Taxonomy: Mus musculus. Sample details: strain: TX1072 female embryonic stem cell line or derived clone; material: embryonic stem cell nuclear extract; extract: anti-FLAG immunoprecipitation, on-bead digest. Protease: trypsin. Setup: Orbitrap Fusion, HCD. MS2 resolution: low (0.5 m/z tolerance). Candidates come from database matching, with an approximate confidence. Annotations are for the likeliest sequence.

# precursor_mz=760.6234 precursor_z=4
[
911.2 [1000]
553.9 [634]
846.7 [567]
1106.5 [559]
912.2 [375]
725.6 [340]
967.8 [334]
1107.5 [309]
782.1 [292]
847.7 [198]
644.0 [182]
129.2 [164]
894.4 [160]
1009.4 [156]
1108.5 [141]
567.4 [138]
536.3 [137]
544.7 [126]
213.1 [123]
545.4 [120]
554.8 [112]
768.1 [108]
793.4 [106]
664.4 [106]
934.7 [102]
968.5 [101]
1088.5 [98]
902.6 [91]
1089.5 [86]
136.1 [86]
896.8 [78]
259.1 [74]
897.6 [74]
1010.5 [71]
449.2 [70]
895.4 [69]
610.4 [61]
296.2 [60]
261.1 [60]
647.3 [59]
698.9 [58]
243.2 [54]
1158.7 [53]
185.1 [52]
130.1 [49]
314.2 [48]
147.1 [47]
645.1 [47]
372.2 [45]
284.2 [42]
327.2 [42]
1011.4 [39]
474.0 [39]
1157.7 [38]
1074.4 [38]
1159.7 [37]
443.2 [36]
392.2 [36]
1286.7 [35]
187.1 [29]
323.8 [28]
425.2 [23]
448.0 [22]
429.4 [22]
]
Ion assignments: 147.1: y1 +K, 261.1: y2 +N, 392.2: y3 +M, 449.2: y4 +G, 536.3: y5 +S, 664.4: y6 +Q, 793.4: y7 +E, 894.4: y8 +T, 1009.4: y9 +D, 1106.5: y10 +P, 553.9: y10++, 610.4: y11++ +L, 259.1: b5++, 1158.7: b10, 1286.7: b11 +Q, 644.0: b11++, 725.6: b12++ +Y, 782.1: b13++ +L, 846.7: b14++ +E, 911.2: b15++ +E, 967.8: b16++ +L, 243.2: y2-H2O, 647.3: y6-NH3, 1088.5: y10-H2O, 129.2: y1-H2O or b3++, 902.6: a8 or b15-NH3++, 136.1: imm. Y, 895.4: y8 M+1, 1010.5: y9 M+1, 1107.5: y10 M+1, 1159.7: b10 M+1
Proposed peptides: {"AKGLFEQRVEQYLEELPDTEQSGMNK": 0.99}
Molecular formula: C131H207N35O46S; Error: -0.3 ppm; Intensity explained: 70%; Observed mass: 3038.464 Da; Stretches of unproven order: A1-F5, E6-E10